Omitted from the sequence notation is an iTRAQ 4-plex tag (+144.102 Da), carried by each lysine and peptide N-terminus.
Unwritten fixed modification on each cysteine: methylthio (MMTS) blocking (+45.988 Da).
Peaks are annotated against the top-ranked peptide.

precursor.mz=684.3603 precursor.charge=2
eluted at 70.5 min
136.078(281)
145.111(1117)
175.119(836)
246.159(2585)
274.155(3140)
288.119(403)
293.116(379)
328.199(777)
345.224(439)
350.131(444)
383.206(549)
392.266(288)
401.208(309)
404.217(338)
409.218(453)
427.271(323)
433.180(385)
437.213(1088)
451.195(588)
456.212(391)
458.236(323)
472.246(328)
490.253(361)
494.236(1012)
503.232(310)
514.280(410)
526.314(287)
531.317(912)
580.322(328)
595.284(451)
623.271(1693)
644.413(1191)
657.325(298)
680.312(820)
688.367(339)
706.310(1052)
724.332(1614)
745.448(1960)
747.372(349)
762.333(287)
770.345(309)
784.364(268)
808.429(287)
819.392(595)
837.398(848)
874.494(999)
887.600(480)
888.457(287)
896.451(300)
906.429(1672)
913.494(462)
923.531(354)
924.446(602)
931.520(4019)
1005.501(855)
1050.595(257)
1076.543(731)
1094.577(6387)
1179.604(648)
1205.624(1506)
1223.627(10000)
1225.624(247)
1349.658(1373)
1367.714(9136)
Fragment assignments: immonium Y 136.078, tag ion 145.111, y1 175.119, a1 246.159, b1 274.155, internal GET 288.119, y3-NH3 328.199, y3 345.224, internal YGE 350.131, a2 409.218, y4-NH3 427.271, b2 437.213, b3 494.236, y5 531.317, a4 595.284, b4 623.271, y6 644.413, b5-H2O 706.310, b5 724.332, y7 745.448, b6-H2O 819.392, b6 837.398, y8 874.494, a7 896.451, b7-H2O 906.429, y9-H2O 913.494, b7 924.446, y9 931.520, b8-H2O 1005.501, b9-H2O 1076.543, y10 1094.577
Rank 1: EYGETLSVAVR
Probability: 0.99
Calculated mass: 1366.7214 Da
Error: -11.2 ppm
Bonds covered: 9 of 10
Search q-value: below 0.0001
Measured neutral mass: 1366.706 Da

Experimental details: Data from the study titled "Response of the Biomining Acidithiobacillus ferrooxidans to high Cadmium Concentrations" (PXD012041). Origin (species): Acidithiobacillus ferrooxidans ATCC 53993. The sample: strain: ATCC 53993; material: cells; itraq mix: control (114), adapted to 100 mM CdSO4 (115), 60 min shock in 75 mM CdSO4 (116). Cleaved with trypsin. Mass spectrometer: TripleTOF 5600.